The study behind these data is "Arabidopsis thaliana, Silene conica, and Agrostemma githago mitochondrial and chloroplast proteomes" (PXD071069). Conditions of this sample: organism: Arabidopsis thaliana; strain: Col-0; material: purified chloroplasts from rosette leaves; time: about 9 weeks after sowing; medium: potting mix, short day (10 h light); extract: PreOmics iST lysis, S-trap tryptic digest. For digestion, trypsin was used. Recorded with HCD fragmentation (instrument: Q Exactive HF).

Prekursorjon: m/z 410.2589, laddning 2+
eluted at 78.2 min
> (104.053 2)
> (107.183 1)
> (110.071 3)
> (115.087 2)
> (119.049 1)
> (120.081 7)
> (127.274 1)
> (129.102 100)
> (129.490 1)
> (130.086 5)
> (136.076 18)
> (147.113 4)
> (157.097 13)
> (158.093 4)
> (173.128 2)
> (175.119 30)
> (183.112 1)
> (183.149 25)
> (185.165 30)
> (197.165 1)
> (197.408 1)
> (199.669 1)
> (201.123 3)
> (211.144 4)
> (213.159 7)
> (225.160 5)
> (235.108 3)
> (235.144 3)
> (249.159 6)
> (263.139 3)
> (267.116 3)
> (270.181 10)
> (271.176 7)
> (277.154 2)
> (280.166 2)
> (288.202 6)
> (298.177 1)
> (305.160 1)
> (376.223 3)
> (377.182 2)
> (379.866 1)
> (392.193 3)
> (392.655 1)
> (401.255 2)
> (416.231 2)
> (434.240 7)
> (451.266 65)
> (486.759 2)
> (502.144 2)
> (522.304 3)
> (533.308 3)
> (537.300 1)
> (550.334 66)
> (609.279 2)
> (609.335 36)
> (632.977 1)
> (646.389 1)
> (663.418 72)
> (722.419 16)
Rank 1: GVLVYLR - high
PTMs: none; Formula: C39H66N10O9; Monoisotopic mass: 818.5014 Da; Bonds covered: 5 of 6; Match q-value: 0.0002; Stretches of unproven order: G1-V2
Matched peaks: [(129.10, "a2"), (136.08, "Y immonium"), (157.10, "b2"), (158.09, "y1-NH3"), (175.12, "y1"), (185.17, "VL-CO internal"), (213.16, "VL internal"), (235.14, "VY-CO internal"), (249.16, "YL-CO internal"), (263.14, "VY internal"), (270.18, "b3"), (271.18, "y2-NH3"), (277.15, "YL internal"), (288.20, "y2"), (376.22, "LVY internal"), (401.26, "parent-H2O(2+)"), (434.24, "y3-NH3"), (451.27, "y3"), (533.31, "y4-NH3"), (550.33, "y4"), (646.39, "y5-NH3"), (663.42, "y5")]